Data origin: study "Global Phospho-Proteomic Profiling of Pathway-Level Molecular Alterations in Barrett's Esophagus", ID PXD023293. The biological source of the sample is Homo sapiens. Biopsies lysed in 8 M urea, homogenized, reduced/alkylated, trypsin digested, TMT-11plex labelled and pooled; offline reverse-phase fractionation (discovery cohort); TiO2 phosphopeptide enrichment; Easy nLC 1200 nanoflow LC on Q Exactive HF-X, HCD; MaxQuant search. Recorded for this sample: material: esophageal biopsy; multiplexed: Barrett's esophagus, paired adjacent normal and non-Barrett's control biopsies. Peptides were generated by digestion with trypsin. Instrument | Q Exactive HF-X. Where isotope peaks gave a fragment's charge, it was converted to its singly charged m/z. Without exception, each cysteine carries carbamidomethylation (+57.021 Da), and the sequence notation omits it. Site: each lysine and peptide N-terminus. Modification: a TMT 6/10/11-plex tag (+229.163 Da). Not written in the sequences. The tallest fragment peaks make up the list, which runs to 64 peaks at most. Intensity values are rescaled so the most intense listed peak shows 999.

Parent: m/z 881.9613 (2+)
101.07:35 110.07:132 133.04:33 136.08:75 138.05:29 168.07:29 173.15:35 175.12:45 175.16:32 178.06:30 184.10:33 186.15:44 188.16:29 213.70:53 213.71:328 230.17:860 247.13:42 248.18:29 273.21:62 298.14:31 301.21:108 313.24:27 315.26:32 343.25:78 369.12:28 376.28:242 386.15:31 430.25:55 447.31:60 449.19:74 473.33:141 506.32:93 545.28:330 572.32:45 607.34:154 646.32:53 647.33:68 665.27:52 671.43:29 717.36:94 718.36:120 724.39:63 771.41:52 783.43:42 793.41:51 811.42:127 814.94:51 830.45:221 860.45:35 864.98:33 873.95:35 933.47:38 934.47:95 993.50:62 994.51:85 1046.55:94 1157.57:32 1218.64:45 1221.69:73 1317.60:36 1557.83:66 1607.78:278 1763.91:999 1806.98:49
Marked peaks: 133.04 (imm C(cam)) | 136.08 (imm Y) | 230.17 (tag ion) | 273.21 (a1) | 301.21 (b1) | 376.28 (y1) | 430.25 (b2) | 447.31 (y2) | 545.28 (b3) | 607.34 (y3) | 646.32 (b4) | 717.36 (b5) | 830.45 (b6) | 933.47 (y5) | 993.50 (b7) | 1046.55 (y6) | 1218.64 (y8)
Peptide candidates:
1. AEDTALYYCAK: secure, 99%
Modifications: only the fixed ones | Intensity explained: 39% | Backbone bonds with an ion: 10 of 10 | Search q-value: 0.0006 | Neutral mass: 1761.908 Da